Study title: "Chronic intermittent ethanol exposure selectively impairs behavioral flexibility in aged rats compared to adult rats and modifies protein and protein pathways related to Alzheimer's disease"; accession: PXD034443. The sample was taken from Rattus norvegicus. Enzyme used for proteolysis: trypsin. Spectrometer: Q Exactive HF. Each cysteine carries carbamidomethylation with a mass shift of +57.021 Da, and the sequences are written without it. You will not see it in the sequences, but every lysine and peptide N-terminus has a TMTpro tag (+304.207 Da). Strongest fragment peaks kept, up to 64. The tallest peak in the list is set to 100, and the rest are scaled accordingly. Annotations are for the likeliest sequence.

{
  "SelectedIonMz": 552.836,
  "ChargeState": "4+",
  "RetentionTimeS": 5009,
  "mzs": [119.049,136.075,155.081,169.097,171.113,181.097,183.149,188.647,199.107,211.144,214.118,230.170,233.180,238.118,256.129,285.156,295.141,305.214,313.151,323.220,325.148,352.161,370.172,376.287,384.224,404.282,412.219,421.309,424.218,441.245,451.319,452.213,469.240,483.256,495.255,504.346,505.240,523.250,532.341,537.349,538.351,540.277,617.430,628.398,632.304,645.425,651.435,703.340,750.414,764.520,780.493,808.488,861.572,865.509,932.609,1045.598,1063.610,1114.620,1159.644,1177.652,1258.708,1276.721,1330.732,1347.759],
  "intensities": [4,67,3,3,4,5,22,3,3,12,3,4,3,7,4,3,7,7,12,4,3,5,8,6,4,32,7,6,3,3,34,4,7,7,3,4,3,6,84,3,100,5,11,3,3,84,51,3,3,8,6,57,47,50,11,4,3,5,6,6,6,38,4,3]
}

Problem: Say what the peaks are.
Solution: 136.075 is Imm-Y, 155.081 is internal-GP, 169.097 is internal-AP, 171.113 is internal-VA, 181.097 is internal-PT-H2O, 183.149 is internal-PI-CO, 199.107 is internal-PT, 211.144 is internal-PI, 214.118 is internal-NV, 238.118 is internal-GPT-H2O, 256.129 is internal-GPT, 285.156 is internal-NVA, 295.141 is internal-PTN-H2O, 305.214 is cleaved tag, 313.151 is internal-PTN, 370.172 is internal-GPTN, 376.287 is a1, 404.282 is b1, 412.219 is internal-PTNV, 451.319 is y1, 483.256 is internal-PTNVA, 504.346 is a2, 532.341 is b2, 538.351 is y2, 617.430 is a3, 628.398 is b3-NH3, 645.425 is b3, 651.435 is y3, 764.520 is y4, 780.493 is a4, 808.488 is b4, 861.572 is y5, 865.509 is b5, 932.609 is y6, 1045.598 is b7-H2O, 1063.610 is b7, 1159.644 is b8-H2O, 1177.652 is b8, 1258.708 is b9-H2O, 1276.721 is b9, 1330.732 is b10-NH3, 1347.759 is b10

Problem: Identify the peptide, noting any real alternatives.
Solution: {"VQLYGPTNVAPIISK": 0.99}